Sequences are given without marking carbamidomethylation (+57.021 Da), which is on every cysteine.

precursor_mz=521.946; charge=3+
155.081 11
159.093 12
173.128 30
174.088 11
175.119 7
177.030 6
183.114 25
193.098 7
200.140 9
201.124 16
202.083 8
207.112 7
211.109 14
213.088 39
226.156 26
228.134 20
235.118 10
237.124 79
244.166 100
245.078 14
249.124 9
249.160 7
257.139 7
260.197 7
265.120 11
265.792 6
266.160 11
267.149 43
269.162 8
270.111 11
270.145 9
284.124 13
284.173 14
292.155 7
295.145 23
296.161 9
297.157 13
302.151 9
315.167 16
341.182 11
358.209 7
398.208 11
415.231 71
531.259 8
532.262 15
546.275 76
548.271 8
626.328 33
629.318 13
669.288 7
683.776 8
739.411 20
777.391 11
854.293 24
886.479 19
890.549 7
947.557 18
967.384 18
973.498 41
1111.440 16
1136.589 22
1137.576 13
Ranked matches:
  LNSLYSFLDNLHK - 0.99
Theoretical neutral mass: 1562.8093 Da | Bonds covered: 7 of 12 | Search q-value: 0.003 | Measured neutral mass: 1562.816 Da | Stretches of unproven order: L1-N2, Y5-S6, D9-L11, H12-K13
Assignments:
200.140: a2+
211.109: b2-NH3+
228.134: b2+
266.160: y2-H2O+
267.149: y2-NH3+
284.173: y2+
297.157: b3-H2O+
315.167: b3+
626.328: y5+
739.411: y6+
886.479: y7+
1136.589: y9+

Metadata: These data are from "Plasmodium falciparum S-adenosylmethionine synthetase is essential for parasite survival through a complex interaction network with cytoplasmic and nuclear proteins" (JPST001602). Conditions of this sample: organism: Plasmodium falciparum; strain: NF54; extract: streptavidin pull-down of biotinylated proteins; method: nanoLC-MS/MS Orbitrap Exploris 480 DDA positive mode. The sample was digested using trypsin. The technique used to fragment the peptides was HCD.